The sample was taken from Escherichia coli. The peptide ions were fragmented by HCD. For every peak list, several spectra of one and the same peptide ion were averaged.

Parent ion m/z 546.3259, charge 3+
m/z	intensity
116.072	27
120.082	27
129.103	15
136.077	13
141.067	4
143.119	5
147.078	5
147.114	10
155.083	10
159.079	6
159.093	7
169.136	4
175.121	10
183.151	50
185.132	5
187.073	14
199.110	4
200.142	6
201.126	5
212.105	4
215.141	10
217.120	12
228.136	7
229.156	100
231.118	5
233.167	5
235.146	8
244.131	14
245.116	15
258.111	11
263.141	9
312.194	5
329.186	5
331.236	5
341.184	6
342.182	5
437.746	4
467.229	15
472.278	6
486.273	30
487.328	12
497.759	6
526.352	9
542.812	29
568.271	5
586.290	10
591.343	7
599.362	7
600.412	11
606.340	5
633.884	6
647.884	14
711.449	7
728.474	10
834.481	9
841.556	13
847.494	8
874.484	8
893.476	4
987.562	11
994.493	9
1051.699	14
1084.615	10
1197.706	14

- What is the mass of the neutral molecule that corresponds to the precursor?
  (m/z − 1.00728) × 3 = 1635.956 Da.

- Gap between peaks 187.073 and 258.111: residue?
  The difference is 71.038, which corresponds to alanine (A), residue mass 71.037.

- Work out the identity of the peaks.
  147.114: y1 | 331.236: y3 | 487.328: y5 | 600.412: y6 | 728.474: y7 | 841.556: y8 | 1051.699: y10 | 526.352: y10 2+ | 187.073: b2 | 258.111: b3 | 586.290: b7 | 129.103: y1-H2O | 711.449: y7-NH3 | 159.079: a2

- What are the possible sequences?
  ADAASGLPLLQLGVALK
Confidence in the match: 99%

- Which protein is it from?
  Alpha-2-macroglobulin (yfhM, P76578), residues 1335 to 1351.

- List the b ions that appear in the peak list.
  b2, b3 and b7.

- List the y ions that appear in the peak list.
  y1, y3, y5, y6, y7, y8 and y10.

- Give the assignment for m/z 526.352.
  That peak, m/z 526.352, is y10 2+: the last 10 residues (PLLQLGVALK), charge 2+.